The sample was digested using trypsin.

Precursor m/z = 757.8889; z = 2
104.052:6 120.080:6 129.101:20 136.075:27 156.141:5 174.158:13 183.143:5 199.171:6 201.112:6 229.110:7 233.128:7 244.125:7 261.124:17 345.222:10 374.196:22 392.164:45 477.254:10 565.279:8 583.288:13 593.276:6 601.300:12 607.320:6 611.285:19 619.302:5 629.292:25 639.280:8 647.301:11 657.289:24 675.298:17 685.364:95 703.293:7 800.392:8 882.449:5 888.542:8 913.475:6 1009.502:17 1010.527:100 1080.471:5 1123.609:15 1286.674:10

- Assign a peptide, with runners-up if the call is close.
  1. MPYLPLDPQDIGR 99%

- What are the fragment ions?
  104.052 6 imm. M
120.080 6 unassigned
129.101 20 unassigned
136.075 27 imm. Y
156.141 5 unassigned
174.158 13 unassigned
183.143 5 unassigned
199.171 6 unassigned
201.112 6 unassigned
229.110 7 unassigned
233.128 7 internal PY-CO
244.125 7 unassigned
261.124 17 internal PY
345.222 10 y3
374.196 22 unassigned
392.164 45 b3
477.254 10 unassigned
565.279 8 unassigned
583.288 13 unassigned
593.276 6 unassigned
601.300 12 unassigned
607.320 6 unassigned
611.285 19 unassigned
619.302 5 unassigned
629.292 25 unassigned
639.280 8 unassigned
647.301 11 unassigned
657.289 24 unassigned
675.298 17 unassigned
685.364 95 y6
703.293 7 unassigned
800.392 8 y7
882.449 5 unassigned
888.542 8 unassigned
913.475 6 y8
1009.502 17 unassigned
1010.527 100 y9
1080.471 5 unassigned
1123.609 15 y10
1286.674 10 y11

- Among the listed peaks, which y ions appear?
  y3, y6, y7, y8, y9, y10 and y11.

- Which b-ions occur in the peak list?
  b3.